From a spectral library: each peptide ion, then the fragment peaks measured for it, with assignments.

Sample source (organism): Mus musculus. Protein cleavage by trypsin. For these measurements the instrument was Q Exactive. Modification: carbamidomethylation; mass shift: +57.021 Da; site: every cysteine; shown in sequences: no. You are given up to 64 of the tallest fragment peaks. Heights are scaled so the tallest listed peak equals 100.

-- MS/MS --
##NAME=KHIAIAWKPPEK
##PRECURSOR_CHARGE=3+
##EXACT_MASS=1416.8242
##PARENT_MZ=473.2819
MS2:
mz=102.0551 int=15 (immonium E);
mz=110.0713 int=31 (immonium H);
mz=120.0810 int=5;
mz=122.0713 int=11;
mz=129.0657 int=18;
mz=129.1021 int=81 (y(1)-H2O);
mz=130.0860 int=16 (y(1)-NH3);
mz=136.0754 int=56;
mz=147.1124 int=24 (y(1));
mz=157.1331 int=6;
mz=158.0921 int=5;
mz=167.0810 int=8;
mz=175.1186 int=21;
mz=184.0711 int=6;
mz=185.1277 int=8;
mz=218.1285 int=8;
mz=223.1550 int=16;
mz=231.1229 int=15;
mz=240.0977 int=13;
mz=246.1553 int=7;
mz=248.1598 int=20;
mz=251.1490 int=11;
mz=263.1499 int=8;
mz=265.1176 int=6;
mz=266.1595 int=8 (b(2));
mz=298.1544 int=6;
mz=317.1747 int=23;
mz=322.1875 int=15 (internal-HIA);
mz=324.1545 int=7 (internal-PPE);
mz=334.1859 int=8;
mz=342.1652 int=18;
mz=345.2239 int=9;
mz=350.1810 int=7;
mz=365.1841 int=7;
mz=373.2069 int=21 (y(3));
mz=403.1588 int=8;
mz=411.2225 int=27;
mz=423.2331 int=14;
mz=450.2803 int=10 (b(4));
mz=452.2493 int=10 (y(4)-H2O);
mz=469.3007 int=12;
mz=470.2595 int=100 (y(4));
mz=494.2256 int=10;
mz=524.3069 int=14;
mz=525.7877 int=6;
mz=553.3001 int=8;
mz=558.9400 int=7;
mz=563.3645 int=6 (b(5));
mz=578.2557 int=6;
mz=583.3224 int=12;
mz=586.2960 int=16;
mz=598.3510 int=10 (y(5));
mz=603.3087 int=10;
mz=607.3110 int=9;
mz=634.4011 int=6 (b(6));
mz=676.3322 int=21;
mz=687.3695 int=17;
mz=715.3358 int=11;
mz=776.3677 int=10;
mz=784.4322 int=9 (y(6));
mz=855.4627 int=9 (y(7));
mz=1039.5796 int=6;
mz=1236.6257 int=30;
mz=1480.6898 int=22
ID confidence: firm, 99%

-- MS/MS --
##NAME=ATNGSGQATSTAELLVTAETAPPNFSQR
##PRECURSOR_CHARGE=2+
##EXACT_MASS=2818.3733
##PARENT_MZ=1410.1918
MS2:
mz=175.1187 int=4 (y(1));
mz=303.1769 int=1 (y(2));
mz=344.1569 int=1 (b(4));
mz=390.2085 int=3 (y(3));
mz=401.1752 int=1;
mz=505.2357 int=1;
mz=537.2760 int=3 (y(4));
mz=564.2075 int=1;
mz=581.2322 int=2;
mz=582.2133 int=2;
mz=598.2543 int=3 (b(7)-H2O);
mz=599.2399 int=3 (b(7)-NH3);
mz=616.2633 int=2 (b(7));
mz=651.3057 int=1;
mz=652.2643 int=1;
mz=656.3303 int=1;
mz=669.2921 int=3 (b(8)-H2O);
mz=670.2803 int=2 (b(8)-NH3);
mz=687.3041 int=2 (b(8));
mz=688.3266 int=2;
mz=689.3188 int=2;
mz=697.2295 int=2;
mz=715.2383 int=2;
mz=748.3736 int=6 (y(6));
mz=753.3167 int=2;
mz=770.3339 int=4 (b(9)-H2O);
mz=785.3882 int=2;
mz=786.2766 int=3;
mz=787.2949 int=2;
mz=827.4177 int=1 (y(7)-H2O);
mz=828.4000 int=10 (y(7)-NH3);
mz=845.4230 int=100 (y(7));
mz=858.3638 int=2 (b(10)-NH3);
mz=916.4612 int=15 (y(8));
mz=949.4360 int=3;
mz=971.4431 int=1;
mz=1017.5075 int=13 (y(9));
mz=1048.4871 int=2;
mz=1049.5098 int=1;
mz=1088.4705 int=1;
mz=1134.4943 int=2;
mz=1146.5454 int=9 (y(10));
mz=1148.5623 int=3;
mz=1161.5745 int=2;
mz=1217.5941 int=14 (y(11));
mz=1219.5668 int=2;
mz=1289.6019 int=2 (b(14));
mz=1318.6351 int=28 (y(12));
mz=1320.6281 int=7;
mz=1417.6965 int=7 (y(13));
mz=1418.7117 int=9 (y(13) isotope);
mz=1419.6788 int=4;
mz=1484.7216 int=2 (b(16)-NH3);
mz=1502.7134 int=2;
mz=1530.7528 int=3;
mz=1531.8054 int=6;
mz=1532.7623 int=4;
mz=1772.8721 int=4;
mz=1843.9232 int=4;
mz=1944.9481 int=3;
mz=1963.8176 int=2;
mz=1964.8207 int=8;
mz=2032.0129 int=2 (y(19));
mz=2132.0974 int=2
ID confidence: firm, 99%

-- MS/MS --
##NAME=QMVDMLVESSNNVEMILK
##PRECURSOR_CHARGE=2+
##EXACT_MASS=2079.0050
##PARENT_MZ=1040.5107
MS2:
mz=101.0713 int=8 (a(1));
mz=104.0531 int=13 (immonium M);
mz=120.0808 int=14;
mz=129.1021 int=16 (y(1)-H2O);
mz=130.0861 int=10 (y(1)-NH3);
mz=136.0758 int=10;
mz=147.1124 int=16 (y(1));
mz=167.0811 int=27;
mz=184.1079 int=31;
mz=214.1002 int=8;
mz=215.1020 int=18 (internal-VD);
mz=217.1361 int=9 (internal-ML-CO);
mz=232.1108 int=27 (a(2));
mz=242.0954 int=13 (b(2)-H2O);
mz=243.0796 int=8 (b(2)-NH3);
mz=245.1316 int=8 (internal-ML);
mz=247.0743 int=11 (internal-DM);
mz=260.1060 int=40 (b(2));
mz=260.1963 int=27 (y(2));
mz=314.1530 int=9;
mz=341.1621 int=8 (b(3)-H2O);
mz=342.1474 int=25 (b(3)-NH3);
mz=346.1430 int=25 (internal-MVD);
mz=359.1737 int=21 (b(3));
mz=360.1554 int=22 (internal-DML);
mz=373.2788 int=11 (y(3));
mz=375.1318 int=9;
mz=411.1656 int=8;
mz=456.1900 int=31 (b(4)-H2O);
mz=457.1733 int=100 (b(4)-NH3);
mz=459.2262 int=15 (internal-VDML);
mz=474.1993 int=33 (b(4));
mz=502.2240 int=10;
mz=504.3200 int=28 (y(4));
mz=512.2180 int=25;
mz=529.2427 int=14;
mz=587.2302 int=10 (b(5)-H2O);
mz=588.2115 int=31 (b(5)-NH3);
mz=605.2392 int=10 (b(5));
mz=613.2552 int=11;
mz=614.2425 int=12;
mz=631.2650 int=18;
mz=633.3637 int=35 (y(5));
mz=700.3139 int=11 (b(6)-H2O);
mz=701.3040 int=25 (b(6)-NH3);
mz=718.3210 int=20 (b(6));
mz=742.2874 int=11;
mz=799.3770 int=11 (b(7)-H2O);
mz=891.3487 int=8;
mz=960.5157 int=12 (y(8));
mz=1047.5493 int=25 (y(9));
mz=1103.4910 int=11;
mz=1134.5789 int=65 (y(10));
mz=1216.5338 int=9 (b(11)-H2O);
mz=1245.5970 int=9;
mz=1246.6105 int=10;
mz=1263.6230 int=93 (y(11));
mz=1265.6162 int=11;
mz=1280.6719 int=10;
mz=1362.6913 int=83 (y(12));
mz=1475.7762 int=18 (y(13));
mz=1476.7599 int=25;
mz=1721.8108 int=10;
mz=2060.9912 int=14
ID confidence: firm, 99%

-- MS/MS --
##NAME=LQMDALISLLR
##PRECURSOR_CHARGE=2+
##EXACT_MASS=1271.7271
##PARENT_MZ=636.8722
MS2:
mz=104.0532 int=3 (immonium M);
mz=110.0721 int=5;
mz=120.0808 int=15;
mz=127.0870 int=3;
mz=127.7689 int=3;
mz=129.0653 int=4;
mz=129.1022 int=9;
mz=131.1177 int=19;
mz=136.0754 int=7;
mz=143.1172 int=3;
mz=144.0801 int=3;
mz=159.0910 int=4;
mz=159.4538 int=2;
mz=173.1284 int=3;
mz=175.1185 int=13 (y(1));
mz=197.1267 int=4;
mz=208.0969 int=5;
mz=211.1432 int=5;
mz=214.1532 int=3 (a(2));
mz=216.1359 int=3;
mz=225.1230 int=6 (b(2)-NH3);
mz=242.1496 int=17 (b(2));
mz=244.1284 int=3;
mz=263.9120 int=3;
mz=272.0703 int=6;
mz=290.0805 int=6;
mz=318.1111 int=3 (internal-MDA);
mz=324.2274 int=4;
mz=384.1307 int=3;
mz=429.1428 int=4;
mz=488.3154 int=14 (y(4));
mz=500.2145 int=5;
mz=548.3580 int=8;
mz=583.3825 int=4;
mz=601.4025 int=12 (y(5));
mz=638.7607 int=4;
mz=661.4380 int=5;
mz=714.4879 int=10 (y(6));
mz=785.5239 int=23 (y(7));
mz=871.5719 int=45;
mz=900.5470 int=35 (y(8));
mz=984.6605 int=6;
mz=1031.3794 int=7;
mz=1031.5898 int=100 (y(9));
mz=1059.1654 int=5
ID confidence: firm, 99%

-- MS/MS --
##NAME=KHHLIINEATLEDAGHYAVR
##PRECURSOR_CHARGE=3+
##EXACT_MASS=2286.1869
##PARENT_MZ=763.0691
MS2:
mz=101.0711 int=10 (internal-AG-CO);
mz=102.0553 int=20 (immonium E);
mz=110.0713 int=58 (immonium H);
mz=120.0806 int=14;
mz=129.0658 int=8 (internal-AG);
mz=129.1019 int=44;
mz=130.0858 int=14;
mz=136.0755 int=27 (immonium Y);
mz=141.1015 int=10;
mz=147.1125 int=21;
mz=171.1123 int=9 (internal-AV);
mz=175.1185 int=29 (y(1));
mz=187.1436 int=14 (internal-TL-CO);
mz=191.0842 int=9;
mz=199.1799 int=12;
mz=201.1230 int=8;
mz=213.0860 int=21;
mz=215.1388 int=15 (internal-TL);
mz=219.0791 int=9;
mz=223.1549 int=13 (internal-HL-CO);
mz=228.1346 int=9 (internal-IN);
mz=231.1235 int=37;
mz=244.0916 int=17 (internal-NE);
mz=251.1496 int=27 (internal-HL);
mz=266.1596 int=21 (b(2));
mz=275.1239 int=13 (internal-HH);
mz=284.1237 int=17;
mz=315.1266 int=9 (internal-NEA);
mz=345.2230 int=20 (y(3));
mz=351.6854 int=10 (y(6)++);
mz=357.1759 int=9 (internal-INE);
mz=364.2294 int=9;
mz=385.2076 int=13 (b(3)-H2O);
mz=427.1815 int=17;
mz=498.2158 int=10;
mz=508.2860 int=19 (y(4));
mz=516.3028 int=11 (b(4));
mz=614.3563 int=11;
mz=629.3857 int=14 (b(5));
mz=645.3459 int=18 (y(5));
mz=671.3673 int=17;
mz=702.3638 int=73 (y(6));
mz=720.3884 int=12;
mz=742.3904 int=9;
mz=773.4032 int=96 (y(7));
mz=802.4402 int=21;
mz=830.4000 int=9;
mz=841.4709 int=9;
mz=888.4323 int=80 (y(8));
mz=928.4995 int=23;
mz=985.5554 int=24 (b(8));
mz=999.4572 int=9 (y(9)-H2O);
mz=1000.5350 int=22;
mz=1011.5272 int=14 (y(18)++);
mz=1017.4691 int=100 (y(9));
mz=1056.5868 int=22 (b(9));
mz=1130.5590 int=42 (y(10));
mz=1139.6235 int=30 (b(10)-H2O);
mz=1142.6035 int=16;
mz=1143.5853 int=10;
mz=1231.6036 int=40 (y(11));
mz=1232.5896 int=27;
mz=1302.6288 int=20 (y(12));
mz=1878.7936 int=10
ID confidence: firm, 99%